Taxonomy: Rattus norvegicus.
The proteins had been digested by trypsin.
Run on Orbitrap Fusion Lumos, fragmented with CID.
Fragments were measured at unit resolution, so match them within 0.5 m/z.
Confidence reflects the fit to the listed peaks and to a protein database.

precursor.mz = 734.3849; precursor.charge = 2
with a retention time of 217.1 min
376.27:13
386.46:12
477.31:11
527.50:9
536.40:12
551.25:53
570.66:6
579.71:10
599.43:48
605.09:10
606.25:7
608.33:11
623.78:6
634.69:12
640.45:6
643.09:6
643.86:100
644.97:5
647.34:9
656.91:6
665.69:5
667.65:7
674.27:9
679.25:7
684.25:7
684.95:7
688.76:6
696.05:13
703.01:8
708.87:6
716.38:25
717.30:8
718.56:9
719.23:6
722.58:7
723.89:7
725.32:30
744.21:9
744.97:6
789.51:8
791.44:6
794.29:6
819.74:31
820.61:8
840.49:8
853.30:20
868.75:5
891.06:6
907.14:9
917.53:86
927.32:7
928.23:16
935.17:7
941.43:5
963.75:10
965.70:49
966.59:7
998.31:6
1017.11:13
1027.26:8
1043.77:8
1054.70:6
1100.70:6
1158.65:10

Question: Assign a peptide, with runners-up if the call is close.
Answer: (tmt)-LALFDQPGSGAY
ID confidence: confident

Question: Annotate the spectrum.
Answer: 917.53: b6; 551.25: y6; 725.32: parent-H2O++; 386.46: a2; 1158.65: b9; 674.27: b4; 527.50: b3; 789.51: b5; 679.25: y7; 794.29: y8; 941.43: y9

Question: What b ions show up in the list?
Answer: b3, b4, b5, b6 and b9.

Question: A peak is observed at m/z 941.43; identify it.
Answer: m/z 941.43 represents y9, namely the last 9 residues (FDQPGSGAY), charge 1+.

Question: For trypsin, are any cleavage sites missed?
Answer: No missed cleavages.